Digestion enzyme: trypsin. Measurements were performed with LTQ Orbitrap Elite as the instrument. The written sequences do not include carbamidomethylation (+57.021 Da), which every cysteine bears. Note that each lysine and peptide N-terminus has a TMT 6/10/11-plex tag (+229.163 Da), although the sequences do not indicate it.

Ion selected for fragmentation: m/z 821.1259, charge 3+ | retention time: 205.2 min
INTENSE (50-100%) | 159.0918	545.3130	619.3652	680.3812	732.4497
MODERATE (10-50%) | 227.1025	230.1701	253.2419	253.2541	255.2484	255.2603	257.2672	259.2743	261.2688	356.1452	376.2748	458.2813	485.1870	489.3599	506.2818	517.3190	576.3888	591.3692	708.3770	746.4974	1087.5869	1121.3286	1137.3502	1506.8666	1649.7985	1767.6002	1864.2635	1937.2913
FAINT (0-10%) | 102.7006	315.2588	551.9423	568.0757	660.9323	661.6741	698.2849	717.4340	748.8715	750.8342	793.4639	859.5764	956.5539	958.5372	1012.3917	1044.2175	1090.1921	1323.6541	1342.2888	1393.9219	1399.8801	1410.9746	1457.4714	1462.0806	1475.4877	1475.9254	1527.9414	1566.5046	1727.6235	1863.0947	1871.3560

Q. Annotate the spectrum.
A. 159.0918 -> imm(W); 230.1701 -> intact tag; 356.1452 -> PEE internal; 376.2748 -> y1; 485.1870 -> PEEE internal; 489.3599 -> y2; 506.2818 -> b2; 576.3888 -> y3; 591.3692 -> a3; 619.3652 -> b3; 732.4497 -> b4; 746.4974 -> y5; 859.5764 -> y6; 958.5372 -> b6; 1087.5869 -> b7

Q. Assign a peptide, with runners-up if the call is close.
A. EFIIPEEEAEWLGLSIK - high, 99%

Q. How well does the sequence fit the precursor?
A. A theoretical m/z of 821.1259 puts the error at 0.0 ppm.

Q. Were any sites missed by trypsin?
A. Missed cleavages: none.